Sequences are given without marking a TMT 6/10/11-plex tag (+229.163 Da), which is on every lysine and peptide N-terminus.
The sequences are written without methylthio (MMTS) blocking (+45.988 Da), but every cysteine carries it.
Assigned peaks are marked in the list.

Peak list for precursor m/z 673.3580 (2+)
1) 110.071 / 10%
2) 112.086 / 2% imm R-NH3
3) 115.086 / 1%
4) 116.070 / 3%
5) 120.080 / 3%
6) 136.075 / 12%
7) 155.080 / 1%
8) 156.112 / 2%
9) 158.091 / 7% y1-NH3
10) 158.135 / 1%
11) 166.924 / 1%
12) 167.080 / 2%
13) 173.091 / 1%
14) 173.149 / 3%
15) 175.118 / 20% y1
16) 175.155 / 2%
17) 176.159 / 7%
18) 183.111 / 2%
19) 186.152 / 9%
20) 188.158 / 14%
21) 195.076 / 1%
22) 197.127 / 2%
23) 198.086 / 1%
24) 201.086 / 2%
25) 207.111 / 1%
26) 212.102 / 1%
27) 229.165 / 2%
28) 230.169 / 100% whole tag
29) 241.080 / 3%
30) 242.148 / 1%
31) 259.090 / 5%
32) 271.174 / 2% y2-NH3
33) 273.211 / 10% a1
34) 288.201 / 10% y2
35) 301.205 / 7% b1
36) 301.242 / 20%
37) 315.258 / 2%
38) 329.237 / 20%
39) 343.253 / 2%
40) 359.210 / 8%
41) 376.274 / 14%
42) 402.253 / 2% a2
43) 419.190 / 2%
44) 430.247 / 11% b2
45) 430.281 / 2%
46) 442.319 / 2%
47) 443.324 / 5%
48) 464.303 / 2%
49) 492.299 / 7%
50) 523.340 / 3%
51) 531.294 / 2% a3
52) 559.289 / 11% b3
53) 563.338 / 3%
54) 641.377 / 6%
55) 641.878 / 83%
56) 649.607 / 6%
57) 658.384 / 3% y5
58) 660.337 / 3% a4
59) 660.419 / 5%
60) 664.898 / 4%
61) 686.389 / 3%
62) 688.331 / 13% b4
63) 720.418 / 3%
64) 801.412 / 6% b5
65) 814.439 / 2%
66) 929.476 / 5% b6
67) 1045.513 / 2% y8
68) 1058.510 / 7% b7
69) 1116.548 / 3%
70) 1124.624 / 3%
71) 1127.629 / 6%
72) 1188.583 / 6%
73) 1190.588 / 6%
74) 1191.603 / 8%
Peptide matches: {"AEEELQELR": "very high, 99%"}
Elemental formula: C54[13C]4H97N14[15N]O21
Calculated mass: 1344.7088 Da
Intensity explained: 40%

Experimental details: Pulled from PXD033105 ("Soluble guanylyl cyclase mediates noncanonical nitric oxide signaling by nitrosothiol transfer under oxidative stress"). The study's record names Mus musculus and Rattus norvegicus. The proteins underwent trypsin digestion. The experiment used Q Exactive HF as its mass spectrometer.